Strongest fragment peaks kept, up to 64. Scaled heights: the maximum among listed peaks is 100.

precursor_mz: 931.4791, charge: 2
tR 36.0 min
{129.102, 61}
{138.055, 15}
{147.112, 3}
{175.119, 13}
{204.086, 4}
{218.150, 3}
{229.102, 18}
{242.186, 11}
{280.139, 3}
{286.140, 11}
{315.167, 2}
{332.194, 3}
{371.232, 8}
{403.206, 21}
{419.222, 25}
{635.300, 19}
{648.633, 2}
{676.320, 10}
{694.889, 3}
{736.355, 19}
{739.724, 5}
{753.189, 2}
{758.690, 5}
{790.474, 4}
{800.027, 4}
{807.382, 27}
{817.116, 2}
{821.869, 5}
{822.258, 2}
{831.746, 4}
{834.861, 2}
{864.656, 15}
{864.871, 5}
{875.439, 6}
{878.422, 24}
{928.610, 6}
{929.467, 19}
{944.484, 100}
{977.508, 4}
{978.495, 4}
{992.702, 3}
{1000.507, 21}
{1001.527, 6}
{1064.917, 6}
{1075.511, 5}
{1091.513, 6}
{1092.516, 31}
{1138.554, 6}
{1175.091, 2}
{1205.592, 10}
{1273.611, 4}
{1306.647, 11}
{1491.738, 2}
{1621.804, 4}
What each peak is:
* 147.112 = y1
* 218.150 = y2
* 332.194 = y3
* 419.222 = y4
* 635.300 = y6
* 736.355 = y7
* 807.382 = y8
* 878.422 = y9
* 977.508 = y10
* 1092.516 = y11
* 1205.592 = y12
* 1306.647 = y13
* 1491.738 = y15
* 242.186 = b2
* 371.232 = b3
* 129.102 = y1-H2O
* 315.167 = y3-NH3
* 1075.511 = y11-NH3
* 286.140 = int DVA
Top hit: IKEGQTIDVAATSESNAK (0.99)
Modified residues: none
Formula: C77H132N22O31
Theoretical neutral mass: 1860.9429 Da
Matched intensity: 45%
Measured neutral mass: 1860.944 Da
Peptide ends: one end was not made by the enzyme
Stretches of unproven order: I1-K2, G4-Q5, S13-E14

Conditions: Sampled organism(s): Arabidopsis thaliana. Sample conditions: strain: Col-0; material: roots; treatment: naphthyl acetic acid; dose: 5 µM; time: 3 days after treatment (17 days growth); medium: 0.3x Murashige and Skoog, 1% sucrose, liquid; extract: anti-GFP co-immunoprecipitation of crosslinked microsomes. Protease used: trypsin. Mass spectrometer: Q Exactive.